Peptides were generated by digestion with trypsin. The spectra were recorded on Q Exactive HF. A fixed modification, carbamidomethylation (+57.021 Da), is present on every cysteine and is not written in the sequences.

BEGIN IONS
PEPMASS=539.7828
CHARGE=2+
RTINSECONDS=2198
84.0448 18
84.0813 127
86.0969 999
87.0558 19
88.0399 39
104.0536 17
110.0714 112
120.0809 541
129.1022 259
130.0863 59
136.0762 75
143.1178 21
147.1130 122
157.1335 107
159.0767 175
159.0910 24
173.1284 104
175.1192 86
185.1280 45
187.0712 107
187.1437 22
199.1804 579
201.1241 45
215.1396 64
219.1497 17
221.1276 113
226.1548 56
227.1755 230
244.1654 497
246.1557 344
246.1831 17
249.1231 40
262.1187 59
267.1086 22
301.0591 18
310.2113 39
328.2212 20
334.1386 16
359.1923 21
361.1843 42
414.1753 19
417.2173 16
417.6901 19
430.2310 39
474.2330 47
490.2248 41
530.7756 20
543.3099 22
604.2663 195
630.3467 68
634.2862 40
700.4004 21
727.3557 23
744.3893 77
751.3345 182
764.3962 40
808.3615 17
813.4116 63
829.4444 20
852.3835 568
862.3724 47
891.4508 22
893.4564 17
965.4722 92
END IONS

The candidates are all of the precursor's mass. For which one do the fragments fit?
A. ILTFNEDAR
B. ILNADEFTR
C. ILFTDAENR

The answer is A.

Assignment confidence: confident, 99%
Interpreted peaks:
86.0969 immonium L/I
199.1804 a2
852.3835 y7
120.0809 immonium F
246.1557 y2
227.1755 b2
604.2663 y5
751.3345 y6
159.0767 internal-DA-CO
221.1276 internal-TF-CO
187.0712 internal-DA
965.4722 y8
175.1192 y1
215.1396 internal-LT
262.1187 internal-FN
474.2330 y8-H2O++
361.1843 y3
490.2248 y4
249.1231 internal-TF
88.0399 immonium D
310.2113 b3-H2O
187.1437 internal-LT-CO
328.2212 b3
530.7756 p-H2O++
417.6901 y7-H2O++
87.0558 immonium N
84.0448 immonium E-H2O